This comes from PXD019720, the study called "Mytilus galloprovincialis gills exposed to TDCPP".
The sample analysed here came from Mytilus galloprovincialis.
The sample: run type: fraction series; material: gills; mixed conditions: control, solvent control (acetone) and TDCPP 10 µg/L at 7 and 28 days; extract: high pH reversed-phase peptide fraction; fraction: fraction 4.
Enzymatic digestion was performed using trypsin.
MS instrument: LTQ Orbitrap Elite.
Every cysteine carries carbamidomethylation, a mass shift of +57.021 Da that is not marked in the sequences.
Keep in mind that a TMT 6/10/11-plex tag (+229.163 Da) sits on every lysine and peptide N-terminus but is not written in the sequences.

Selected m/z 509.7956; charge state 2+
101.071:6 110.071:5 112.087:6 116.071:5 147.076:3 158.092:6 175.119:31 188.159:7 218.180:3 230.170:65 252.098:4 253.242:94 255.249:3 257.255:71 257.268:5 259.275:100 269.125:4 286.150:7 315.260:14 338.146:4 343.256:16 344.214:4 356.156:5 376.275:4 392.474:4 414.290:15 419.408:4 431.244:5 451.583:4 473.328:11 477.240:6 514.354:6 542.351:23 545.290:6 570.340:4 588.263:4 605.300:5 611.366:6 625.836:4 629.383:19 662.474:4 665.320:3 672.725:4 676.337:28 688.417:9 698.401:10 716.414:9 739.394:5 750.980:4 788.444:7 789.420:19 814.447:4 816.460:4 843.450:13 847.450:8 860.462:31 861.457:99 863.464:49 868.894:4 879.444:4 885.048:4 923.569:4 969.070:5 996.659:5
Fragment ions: {"175.119": "y1", "477.240": "y4", "605.300": "y5", "676.337": "y6", "343.256": "b1", "414.290": "b2", "542.351": "b3", "629.383": "b4", "716.414": "b5", "158.092": "y1-NH3", "286.150": "y2-NH3", "611.366": "b4-H2O", "698.401": "b5-H2O", "315.260": "a1", "514.354": "a3", "688.417": "a5", "101.071": "Q immonium", "112.087": "R-NH3 immonium", "230.170": "cleaved tag"}
Proposed sequence: IAQSSQR, 99%
Mods: only the fixed ones
Mass error: -0.3 ppm
Intensity explained: 31%
Protein match: Hydrocephalus-inducing protein (MGAL_10B001985, A0A8B6ER63)
Position in protein: 1869-1875
Precursor neutral mass: 1017.577 Da
Order not fixed by the main ion series: none